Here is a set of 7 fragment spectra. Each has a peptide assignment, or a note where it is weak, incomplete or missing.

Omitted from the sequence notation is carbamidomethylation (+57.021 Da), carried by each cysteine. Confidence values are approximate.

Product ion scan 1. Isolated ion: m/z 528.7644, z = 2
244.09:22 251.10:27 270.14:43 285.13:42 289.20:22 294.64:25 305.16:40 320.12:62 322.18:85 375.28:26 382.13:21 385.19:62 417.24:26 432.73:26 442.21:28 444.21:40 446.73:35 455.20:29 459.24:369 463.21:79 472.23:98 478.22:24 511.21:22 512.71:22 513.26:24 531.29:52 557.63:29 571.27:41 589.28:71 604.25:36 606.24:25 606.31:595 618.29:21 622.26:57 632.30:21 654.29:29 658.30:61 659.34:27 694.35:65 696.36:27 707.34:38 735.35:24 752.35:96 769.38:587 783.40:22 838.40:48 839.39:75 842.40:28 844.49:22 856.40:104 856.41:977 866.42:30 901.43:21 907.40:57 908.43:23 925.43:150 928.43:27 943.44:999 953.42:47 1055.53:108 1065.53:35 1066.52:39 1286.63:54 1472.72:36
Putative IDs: {"LSSYFHFR": "99%"}
Modified residues: none | Calculated mass: 1055.5189 Da | Error: -4.4 ppm | Bonds covered: 6 of 7 | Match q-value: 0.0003 | Species: Mus musculus | Neutral mass: 1055.514 Da
Peak annotations:
244.09 22 ?
251.10 27 ?
270.14 43 ?
285.13 42 internal FH
289.20 22 ?
294.64 25 ?
305.16 40 y2-NH3
320.12 62 ?
322.18 85 y2
375.28 26 ?
382.13 21 ?
385.19 62 y5++
417.24 26 ?
432.73 26 ?
442.21 28 y3-NH3
444.21 40 ?
446.73 35 ?
455.20 29 ?
459.24 369 y3
463.21 79 y7-H2O++
472.23 98 y7++
478.22 24 ?
511.21 22 ?
512.71 22 ?
513.26 24 ?
531.29 52 ?
557.63 29 ?
571.27 41 ?
589.28 71 y4-NH3
604.25 36 ?
606.24 25 ?
606.31 595 y4
618.29 21 ?
622.26 57 ?
632.30 21 ?
654.29 29 ?
658.30 61 ?
659.34 27 ?
694.35 65 ?
696.36 27 ?
707.34 38 a6
735.35 24 b6
752.35 96 y5-NH3
769.38 587 y5
783.40 22 ?
838.40 48 y6-H2O
839.39 75 y6-NH3
842.40 28 ?
844.49 22 ?
856.40 104 ?
856.41 977 y6
866.42 30 ?
901.43 21 ?
907.40 57 ?
908.43 23 ?
925.43 150 y7-H2O
928.43 27 ?
943.44 999 y7
953.42 47 ?
1055.53 108 ?
1065.53 35 ?
1066.52 39 ?
1286.63 54 ?
1472.72 36 ?

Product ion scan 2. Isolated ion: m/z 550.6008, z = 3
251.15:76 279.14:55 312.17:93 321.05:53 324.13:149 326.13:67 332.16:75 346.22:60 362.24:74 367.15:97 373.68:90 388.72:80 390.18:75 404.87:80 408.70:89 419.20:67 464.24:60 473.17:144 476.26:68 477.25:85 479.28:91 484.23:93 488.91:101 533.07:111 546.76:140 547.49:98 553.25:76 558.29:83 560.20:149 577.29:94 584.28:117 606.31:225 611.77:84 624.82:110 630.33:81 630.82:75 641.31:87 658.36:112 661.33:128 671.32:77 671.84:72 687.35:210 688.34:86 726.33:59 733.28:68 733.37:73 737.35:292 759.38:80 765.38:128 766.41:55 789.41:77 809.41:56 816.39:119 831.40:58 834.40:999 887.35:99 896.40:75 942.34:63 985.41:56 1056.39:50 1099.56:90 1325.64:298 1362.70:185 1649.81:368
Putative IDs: {"GEHLLHEPMEDSKK": "90%"}
Modified residues: none | Calculated mass: 1648.7879 Da | Error: -4.4 ppm | Bonds covered: 6 of 13 | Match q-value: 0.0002 | Species: Mus musculus | Neutral mass: 1648.781 Da
Peak annotations:
251.15 76 ?
279.14 55 ?
312.17 93 ?
321.05 53 ?
324.13 149 b3
326.13 67 ?
332.16 75 ?
346.22 60 ?
362.24 74 y3
367.15 97 ?
373.68 90 ?
388.72 80 ?
390.18 75 ?
404.87 80 ?
408.70 89 b7++
419.20 67 b4-H2O
464.24 60 ?
473.17 144 internal PMED
476.26 68 ?
477.25 85 internal LHEP
479.28 91 ?
484.23 93 ?
488.91 101 ?
533.07 111 ?
546.76 140 ?
547.49 98 ?
553.25 76 ?
558.29 83 ?
560.20 149 internal PMEDS
577.29 94 ?
584.28 117 ?
606.31 225 y5
611.77 84 ?
624.82 110 ?
630.33 81 ?
630.82 75 ?
641.31 87 ?
658.36 112 ?
661.33 128 ?
671.32 77 ?
671.84 72 ?
687.35 210 b6
688.34 86 ?
726.33 59 ?
733.28 68 ?
733.37 73 ?
737.35 292 y6
759.38 80 ?
765.38 128 ?
766.41 55 ?
789.41 77 ?
809.41 56 ?
816.39 119 b7
831.40 58 ?
834.40 999 y7
887.35 99 ?
896.40 75 ?
942.34 63 ?
985.41 56 ?
1056.39 50 ?
1099.56 90 ?
1325.64 298 ?
1362.70 185 ?
1649.81 368 ?

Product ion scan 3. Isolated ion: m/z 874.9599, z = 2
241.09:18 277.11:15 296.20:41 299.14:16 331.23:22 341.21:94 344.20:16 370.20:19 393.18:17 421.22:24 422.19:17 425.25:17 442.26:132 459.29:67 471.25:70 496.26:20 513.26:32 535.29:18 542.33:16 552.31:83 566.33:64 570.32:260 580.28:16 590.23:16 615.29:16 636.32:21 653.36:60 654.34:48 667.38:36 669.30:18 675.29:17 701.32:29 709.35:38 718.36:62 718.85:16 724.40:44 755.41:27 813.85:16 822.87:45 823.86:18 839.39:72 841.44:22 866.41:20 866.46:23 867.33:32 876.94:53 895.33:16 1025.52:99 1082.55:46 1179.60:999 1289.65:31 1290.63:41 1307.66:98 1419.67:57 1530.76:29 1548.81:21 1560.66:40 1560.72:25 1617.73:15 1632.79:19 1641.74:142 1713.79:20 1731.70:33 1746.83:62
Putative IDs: {"VTIQQPGPSSTSPQPPK": "99%"}
Modified residues: none | Calculated mass: 1747.9105 Da | Error: -3.0 ppm | Bonds covered: 10 of 16 | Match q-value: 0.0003 | Species: Mus musculus | Neutral mass: 1747.905 Da
Peak annotations:
241.09 18 ?
277.11 15 ?
296.20 41 b3-H2O
299.14 16 ?
331.23 22 ?
341.21 94 y3
344.20 16 ?
370.20 19 ?
393.18 17 ?
421.22 24 y8++
422.19 17 ?
425.25 17 ?
442.26 132 b4
459.29 67 ?
471.25 70 internal TIQQ
496.26 20 ?
513.26 32 y10++
535.29 18 ?
542.33 16 a5
552.31 83 b5-H2O
566.33 64 y5
570.32 260 b5
580.28 16 ?
590.23 16 ?
615.29 16 ?
636.32 21 ?
653.36 60 y6
654.34 48 y13++
667.38 36 b6
669.30 18 ?
675.29 17 ?
701.32 29 ?
709.35 38 y14-H2O++
718.36 62 y14++
718.85 16 ?
724.40 44 b7
755.41 27 ?
813.85 16 ?
822.87 45 ?
823.86 18 ?
839.39 72 ?
841.44 22 y8
866.41 20 ?
866.46 23 p-NH3++
867.33 32 ?
876.94 53 ?
895.33 16 ?
1025.52 99 y10
1082.55 46 y11
1179.60 999 y12
1289.65 31 y13-H2O
1290.63 41 y13-NH3
1307.66 98 y13
1419.67 57 ?
1530.76 29 y15-H2O
1548.81 21 y15
1560.66 40 ?
1560.72 25 ?
1617.73 15 ?
1632.79 19 ?
1641.74 142 ?
1713.79 20 ?
1731.70 33 ?
1746.83 62 ?

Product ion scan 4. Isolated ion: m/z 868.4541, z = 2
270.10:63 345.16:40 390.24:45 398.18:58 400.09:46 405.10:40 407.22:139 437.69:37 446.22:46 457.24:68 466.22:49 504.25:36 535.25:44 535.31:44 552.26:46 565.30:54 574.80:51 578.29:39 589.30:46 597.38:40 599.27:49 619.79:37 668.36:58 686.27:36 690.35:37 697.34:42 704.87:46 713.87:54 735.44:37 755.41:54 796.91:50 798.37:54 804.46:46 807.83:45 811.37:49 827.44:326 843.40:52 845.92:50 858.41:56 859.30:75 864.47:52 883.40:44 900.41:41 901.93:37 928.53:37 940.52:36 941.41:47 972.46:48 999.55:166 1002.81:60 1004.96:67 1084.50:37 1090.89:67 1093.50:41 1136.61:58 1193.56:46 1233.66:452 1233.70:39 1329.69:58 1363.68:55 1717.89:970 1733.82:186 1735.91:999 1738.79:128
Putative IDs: {"EPYIPHYTSLKPYK": "99%"}
Modified residues: none | Calculated mass: 1734.8981 Da | Error: -2.6 ppm | Bonds covered: 9 of 13 | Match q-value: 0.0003 | Species: Mus musculus | Neutral mass: 1734.894 Da
Peak annotations:
270.10 63 ?
345.16 40 ?
390.24 45 ?
398.18 58 ?
400.09 46 ?
405.10 40 ?
407.22 139 y3
437.69 37 ?
446.22 46 ?
457.24 68 ?
466.22 49 ?
504.25 36 ?
535.25 44 ?
535.31 44 y4
552.26 46 ?
565.30 54 ?
574.80 51 ?
578.29 39 ?
589.30 46 ?
597.38 40 ?
599.27 49 ?
619.79 37 ?
668.36 58 ?
686.27 36 ?
690.35 37 ?
697.34 42 ?
704.87 46 b12-H2O++
713.87 54 b12++
735.44 37 y6
755.41 54 y12++
796.91 50 ?
798.37 54 ?
804.46 46 ?
807.83 45 ?
811.37 49 ?
827.44 326 ?
843.40 52 ?
845.92 50 ?
858.41 56 ?
859.30 75 ?
864.47 52 ?
883.40 44 ?
900.41 41 b7
901.93 37 ?
928.53 37 ?
940.52 36 ?
941.41 47 ?
972.46 48 ?
999.55 166 y8
1002.81 60 ?
1004.96 67 ?
1084.50 37 ?
1090.89 67 ?
1093.50 41 ?
1136.61 58 y9
1193.56 46 ?
1233.66 452 y10
1233.70 39 ?
1329.69 58 b11
1363.68 55 ?
1717.89 970 ?
1733.82 186 ?
1735.91 999 p
1738.79 128 ?

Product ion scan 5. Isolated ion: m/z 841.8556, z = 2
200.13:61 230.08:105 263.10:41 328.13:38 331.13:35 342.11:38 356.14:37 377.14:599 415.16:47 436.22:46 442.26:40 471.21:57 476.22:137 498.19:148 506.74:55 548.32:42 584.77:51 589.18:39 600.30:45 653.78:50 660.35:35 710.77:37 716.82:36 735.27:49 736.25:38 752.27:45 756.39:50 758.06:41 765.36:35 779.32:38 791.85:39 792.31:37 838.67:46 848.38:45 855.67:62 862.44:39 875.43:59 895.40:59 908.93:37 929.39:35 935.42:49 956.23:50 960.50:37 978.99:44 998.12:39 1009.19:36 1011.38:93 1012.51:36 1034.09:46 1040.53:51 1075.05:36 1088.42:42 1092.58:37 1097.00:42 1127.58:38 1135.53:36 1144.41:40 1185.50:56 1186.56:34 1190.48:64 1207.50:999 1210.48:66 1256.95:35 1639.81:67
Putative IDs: {"SSASTTEFHCVADDR": "60%"}
Neutral mass: 1681.697 Da
Peak annotations:
200.13 61 ?
230.08 105 ?
263.10 41 ?
328.13 38 ?
331.13 35 ?
342.11 38 ?
356.14 37 ?
377.14 599 ?
415.16 47 ?
436.22 46 ?
442.26 40 ?
471.21 57 ?
476.22 137 y4
498.19 148 ?
506.74 55 ?
548.32 42 ?
584.77 51 ?
589.18 39 ?
600.30 45 ?
653.78 50 ?
660.35 35 ?
710.77 37 ?
716.82 36 ?
735.27 49 ?
736.25 38 ?
752.27 45 ?
756.39 50 ?
758.06 41 ?
765.36 35 ?
779.32 38 ?
791.85 39 ?
792.31 37 ?
838.67 46 ?
848.38 45 ?
855.67 62 ?
862.44 39 ?
875.43 59 ?
895.40 59 ?
908.93 37 ?
929.39 35 ?
935.42 49 ?
956.23 50 ?
960.50 37 ?
978.99 44 ?
998.12 39 ?
1009.19 36 ?
1011.38 93 ?
1012.51 36 ?
1034.09 46 ?
1040.53 51 ?
1075.05 36 ?
1088.42 42 ?
1092.58 37 ?
1097.00 42 ?
1127.58 38 ?
1135.53 36 ?
1144.41 40 ?
1185.50 56 ?
1186.56 34 ?
1190.48 64 ?
1207.50 999 b11
1210.48 66 ?
1256.95 35 ?
1639.81 67 ?

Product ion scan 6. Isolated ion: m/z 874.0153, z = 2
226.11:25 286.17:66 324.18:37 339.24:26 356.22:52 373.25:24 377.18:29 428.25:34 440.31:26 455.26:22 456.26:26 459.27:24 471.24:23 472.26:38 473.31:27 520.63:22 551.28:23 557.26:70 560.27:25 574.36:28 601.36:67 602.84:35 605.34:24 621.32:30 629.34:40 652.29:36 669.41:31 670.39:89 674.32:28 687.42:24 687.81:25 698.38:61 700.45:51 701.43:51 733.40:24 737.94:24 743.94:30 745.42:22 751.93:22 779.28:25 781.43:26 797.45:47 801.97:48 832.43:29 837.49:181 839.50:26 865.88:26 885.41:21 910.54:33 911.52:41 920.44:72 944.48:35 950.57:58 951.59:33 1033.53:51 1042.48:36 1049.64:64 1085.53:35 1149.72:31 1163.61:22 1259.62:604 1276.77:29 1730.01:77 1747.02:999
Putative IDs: {"NKLDQVVIHVGALNVK": "90%"}
Modified residues: none | Calculated mass: 1746.0152 Da | Error: +0.5 ppm | Bonds covered: 7 of 15 | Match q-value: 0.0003 | Species: Mus musculus | Neutral mass: 1746.016 Da
Peak annotations:
226.11 25 ?
286.17 66 ?
324.18 37 ?
339.24 26 ?
356.22 52 ?
373.25 24 ?
377.18 29 ?
428.25 34 ?
440.31 26 ?
455.26 22 ?
456.26 26 ?
459.27 24 ?
471.24 23 ?
472.26 38 ?
473.31 27 y4
520.63 22 ?
551.28 23 ?
557.26 70 ?
560.27 25 ?
574.36 28 ?
601.36 67 y6
602.84 35 ?
605.34 24 ?
621.32 30 ?
629.34 40 b12-NH3++
652.29 36 ?
669.41 31 ?
670.39 89 ?
674.32 28 ?
687.42 24 ?
687.81 25 ?
698.38 61 b6
700.45 51 y7
701.43 51 ?
733.40 24 ?
737.94 24 ?
743.94 30 y14-H2O++
745.42 22 ?
751.93 22 ?
779.28 25 ?
781.43 26 ?
797.45 47 b7
801.97 48 ?
832.43 29 ?
837.49 181 y8
839.50 26 ?
865.88 26 ?
885.41 21 ?
910.54 33 b8
911.52 41 ?
920.44 72 ?
944.48 35 ?
950.57 58 y9
951.59 33 ?
1033.53 51 ?
1042.48 36 ?
1049.64 64 y10
1085.53 35 ?
1149.72 31 ?
1163.61 22 ?
1259.62 604 ?
1276.77 29 y12
1730.01 77 ?
1747.02 999 p

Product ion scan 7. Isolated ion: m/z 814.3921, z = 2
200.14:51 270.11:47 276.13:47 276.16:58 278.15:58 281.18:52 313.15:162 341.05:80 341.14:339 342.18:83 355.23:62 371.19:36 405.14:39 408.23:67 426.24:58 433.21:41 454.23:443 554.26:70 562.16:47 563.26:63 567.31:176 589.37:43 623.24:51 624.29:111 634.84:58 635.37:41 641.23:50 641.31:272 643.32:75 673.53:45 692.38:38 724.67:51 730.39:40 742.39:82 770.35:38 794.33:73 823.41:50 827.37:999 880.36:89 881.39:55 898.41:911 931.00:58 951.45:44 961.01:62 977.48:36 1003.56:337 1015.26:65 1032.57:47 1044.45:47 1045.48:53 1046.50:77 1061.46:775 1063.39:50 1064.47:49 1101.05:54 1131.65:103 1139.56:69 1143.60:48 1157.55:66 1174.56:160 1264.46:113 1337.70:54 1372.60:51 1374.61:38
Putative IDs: {"[-17.0265]-QASALLYAGESMFTR": "99%"}
Modified residues: cyclisation to pyroglutamate on the N-terminus | Calculated mass: 1626.7712 Da | Error: -0.9 ppm | Bonds covered: 9 of 14 | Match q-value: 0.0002 | Species: Mus musculus | Neutral mass: 1626.770 Da
Peak annotations:
200.14 51 ?
270.11 47 b3
276.13 47 ?
276.16 58 y2
278.15 58 ?
281.18 52 ?
313.15 162 a4
341.05 80 ?
341.14 339 b4
342.18 83 ?
355.23 62 ?
371.19 36 ?
405.14 39 internal GESM
408.23 67 ?
426.24 58 ?
433.21 41 ?
454.23 443 b5
554.26 70 ?
562.16 47 ?
563.26 63 ?
567.31 176 b6
589.37 43 ?
623.24 51 ?
624.29 111 y5-NH3
634.84 58 ?
635.37 41 ?
641.23 50 ?
641.31 272 y5
643.32 75 ?
673.53 45 ?
692.38 38 ?
724.67 51 ?
730.39 40 ?
742.39 82 ?
770.35 38 y6
794.33 73 ?
823.41 50 ?
827.37 999 y7
880.36 89 ?
881.39 55 y8-NH3
898.41 911 y8
931.00 58 ?
951.45 44 ?
961.01 62 ?
977.48 36 ?
1003.56 337 ?
1015.26 65 ?
1032.57 47 ?
1044.45 47 y9-NH3
1045.48 53 ?
1046.50 77 ?
1061.46 775 y9
1063.39 50 ?
1064.47 49 ?
1101.05 54 ?
1131.65 103 ?
1139.56 69 ?
1143.60 48 ?
1157.55 66 ?
1174.56 160 y10
1264.46 113 ?
1337.70 54 ?
1372.60 51 ?
1374.61 38 ?

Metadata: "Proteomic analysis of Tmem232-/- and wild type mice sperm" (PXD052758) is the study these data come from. The sample was obtained from Mus musculus. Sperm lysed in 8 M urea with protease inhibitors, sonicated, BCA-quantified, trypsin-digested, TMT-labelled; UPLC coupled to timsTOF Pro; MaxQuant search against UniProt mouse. Protein cleavage by trypsin. For these measurements the instrument was timsTOF Pro. Note that fragments of known charge are reported as if singly charged.